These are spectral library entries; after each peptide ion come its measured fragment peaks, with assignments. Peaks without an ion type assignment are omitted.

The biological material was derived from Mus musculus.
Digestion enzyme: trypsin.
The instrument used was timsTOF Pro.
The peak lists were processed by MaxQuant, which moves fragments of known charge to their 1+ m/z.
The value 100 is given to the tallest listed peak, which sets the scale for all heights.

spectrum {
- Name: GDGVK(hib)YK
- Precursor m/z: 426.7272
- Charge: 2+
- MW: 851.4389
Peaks
680.398(100) [y5+];
524.307(87) [y3+];
852.448(21) [p+];
623.374(15) [y4+];
310.175(11) [y2+];
525.267(9) [b5-H2O+];
301.150(6) [a4+];
398.216(4) [y6++];
311.133(3) [b4-H2O+];
506.297(3) [y3-H2O+];
543.281(3) [b5+];
706.333(2) [b6+];
605.363(2) [y4-H2O+];
688.333(2) [b6-H2O+];
371.229(2) [int(GVK(hib))];
292.164(2) [y2-H2O+];
329.142(2) [b4+]
}
Est. probability: 0.90